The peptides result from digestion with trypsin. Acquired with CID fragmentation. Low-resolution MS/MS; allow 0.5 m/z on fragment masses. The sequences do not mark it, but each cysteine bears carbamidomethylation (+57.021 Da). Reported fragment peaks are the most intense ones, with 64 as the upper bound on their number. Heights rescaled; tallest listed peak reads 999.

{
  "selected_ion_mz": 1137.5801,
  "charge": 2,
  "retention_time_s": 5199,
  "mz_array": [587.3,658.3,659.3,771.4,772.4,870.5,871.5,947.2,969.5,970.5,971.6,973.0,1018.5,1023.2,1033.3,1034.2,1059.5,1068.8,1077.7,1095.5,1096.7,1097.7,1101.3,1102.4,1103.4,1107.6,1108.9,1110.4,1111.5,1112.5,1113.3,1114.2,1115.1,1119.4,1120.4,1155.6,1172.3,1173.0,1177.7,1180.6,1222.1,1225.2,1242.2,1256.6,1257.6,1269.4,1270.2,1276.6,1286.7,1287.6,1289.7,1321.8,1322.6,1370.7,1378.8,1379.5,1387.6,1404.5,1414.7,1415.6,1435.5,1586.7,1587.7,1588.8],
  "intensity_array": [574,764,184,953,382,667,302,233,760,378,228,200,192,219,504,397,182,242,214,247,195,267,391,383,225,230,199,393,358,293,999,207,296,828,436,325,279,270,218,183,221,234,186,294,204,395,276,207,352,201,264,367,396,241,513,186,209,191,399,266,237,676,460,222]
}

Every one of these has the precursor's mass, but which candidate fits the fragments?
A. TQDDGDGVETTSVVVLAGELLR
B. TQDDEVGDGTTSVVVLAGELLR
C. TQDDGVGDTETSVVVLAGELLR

B. Matched b and y ions stand at 12 for A, 14 for B and 12 for C.

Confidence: 99%
What each peak is: y5 587.3 | y6 658.3 | y6 isotope 659.3 | y7 771.4 | y7 isotope 772.4 | y8 870.5 | y8 isotope 871.5 | y9 969.5 | y9 isotope 970.5 | y20++ 1023.2 | b11 1119.4 | b11 isotope 1120.4 | y11 1155.6 | y12 1256.6 | y12 isotope 1257.6 | b14-NH3 1387.6 | b14 1404.5 | y14 1414.7 | y14 isotope 1415.6 | y16 1586.7 | y16 isotope 1587.7